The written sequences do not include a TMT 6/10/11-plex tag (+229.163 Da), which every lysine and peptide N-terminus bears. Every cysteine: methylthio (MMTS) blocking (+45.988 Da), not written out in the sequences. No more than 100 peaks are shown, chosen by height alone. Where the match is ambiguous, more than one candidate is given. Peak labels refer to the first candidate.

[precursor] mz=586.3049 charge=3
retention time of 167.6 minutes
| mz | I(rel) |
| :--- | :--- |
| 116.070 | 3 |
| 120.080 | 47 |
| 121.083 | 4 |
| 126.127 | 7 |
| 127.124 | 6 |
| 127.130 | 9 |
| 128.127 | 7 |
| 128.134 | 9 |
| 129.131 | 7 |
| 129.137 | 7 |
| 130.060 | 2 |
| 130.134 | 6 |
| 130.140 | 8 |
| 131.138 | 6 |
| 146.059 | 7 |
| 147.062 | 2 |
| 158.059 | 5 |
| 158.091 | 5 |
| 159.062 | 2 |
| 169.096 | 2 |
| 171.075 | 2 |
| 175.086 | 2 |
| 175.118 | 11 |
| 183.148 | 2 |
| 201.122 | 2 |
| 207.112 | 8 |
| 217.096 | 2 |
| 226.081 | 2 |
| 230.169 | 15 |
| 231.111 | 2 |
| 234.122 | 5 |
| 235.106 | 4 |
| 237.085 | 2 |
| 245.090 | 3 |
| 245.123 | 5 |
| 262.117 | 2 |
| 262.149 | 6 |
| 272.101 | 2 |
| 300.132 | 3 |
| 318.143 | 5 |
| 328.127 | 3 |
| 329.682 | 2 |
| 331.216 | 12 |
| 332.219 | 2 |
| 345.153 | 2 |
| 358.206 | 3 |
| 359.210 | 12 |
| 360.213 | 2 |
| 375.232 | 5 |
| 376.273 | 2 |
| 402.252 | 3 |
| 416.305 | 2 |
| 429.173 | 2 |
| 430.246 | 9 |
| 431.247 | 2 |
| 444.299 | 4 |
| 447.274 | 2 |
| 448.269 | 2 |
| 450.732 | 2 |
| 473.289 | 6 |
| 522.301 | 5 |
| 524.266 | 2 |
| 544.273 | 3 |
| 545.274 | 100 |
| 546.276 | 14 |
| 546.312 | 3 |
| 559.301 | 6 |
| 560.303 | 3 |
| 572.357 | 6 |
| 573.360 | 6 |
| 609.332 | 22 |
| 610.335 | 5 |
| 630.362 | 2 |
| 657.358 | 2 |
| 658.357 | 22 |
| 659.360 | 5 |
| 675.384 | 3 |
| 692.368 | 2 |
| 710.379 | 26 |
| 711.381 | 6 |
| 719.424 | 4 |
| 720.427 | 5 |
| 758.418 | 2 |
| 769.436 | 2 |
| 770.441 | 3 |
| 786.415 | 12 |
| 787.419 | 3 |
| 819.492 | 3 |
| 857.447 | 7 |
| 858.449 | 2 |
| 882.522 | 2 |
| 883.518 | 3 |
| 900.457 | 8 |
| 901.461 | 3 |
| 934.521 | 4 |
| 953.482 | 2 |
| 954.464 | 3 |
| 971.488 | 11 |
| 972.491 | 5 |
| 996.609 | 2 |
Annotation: y_1 +R at 175.118, y_2 +S at 262.149, y_3 +I at 375.232, y_4 +F at 522.301, y_5 +S at 609.332, y_6 +T at 710.379, y_7 +F at 857.447, y_8 +N at 971.488, b_1 +E at 359.210, b_2 +A at 430.246, b_3 +D at 545.274, b_4 +I at 658.357, b_5 +Q at 786.415, b_6 +N at 900.457, y_1-NH3 at 158.091, y_2-NH3 at 245.123, y_3-NH3 at 358.206, y_6-H2O at 692.368, y_8-H2O at 953.482, y_8-NH3 at 954.464, a_1 at 331.216, a_2 at 402.252, a_4 at 630.362, a_5 at 758.418, internal-IS at 201.122, internal-SF-CO at 207.112, internal-SF-H2O at 217.096, internal-NF-CO at 234.122, internal-SF at 235.106, internal-NF at 262.117, F immonium at 120.080, tag ion at 230.169, tag reporter at 126.127, tag reporter at 127.124, tag reporter at 127.130, tag reporter at 128.127, tag reporter at 128.134, tag reporter at 129.131, tag reporter at 129.137, tag reporter at 130.134, tag reporter at 130.140, tag reporter at 131.138, F immonium 13C at 121.083, a_1 13C at 332.219, b_1 13C at 360.213, b_2 13C at 431.247, b_3 13C at 546.276, y_5 13C at 610.335, b_4 13C at 659.360, y_6 13C at 711.381, b_5 13C at 787.419, y_7 13C at 858.449, b_6 13C at 901.461, y_8 13C at 972.491
Leading candidate: EADIQNFTSFISR (confidence 0.99)
Calculated monoisotopic mass: 1755.8995 Da; Matched intensity: 79%; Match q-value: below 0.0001; Protein match: Enoyl-CoA delta isomerase 1, mitochondrial (Eci1, P23965); Species: Rattus norvegicus; Order not fixed by the main ion series: none

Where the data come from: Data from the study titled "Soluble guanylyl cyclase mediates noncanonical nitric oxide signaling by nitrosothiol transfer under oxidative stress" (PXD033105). The study covers Mus musculus and Rattus norvegicus. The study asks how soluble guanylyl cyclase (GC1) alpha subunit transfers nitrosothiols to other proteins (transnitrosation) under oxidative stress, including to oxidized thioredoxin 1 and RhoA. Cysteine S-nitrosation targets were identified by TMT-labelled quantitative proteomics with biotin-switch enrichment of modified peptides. Digestion: trypsin. The data come from Q Exactive HF.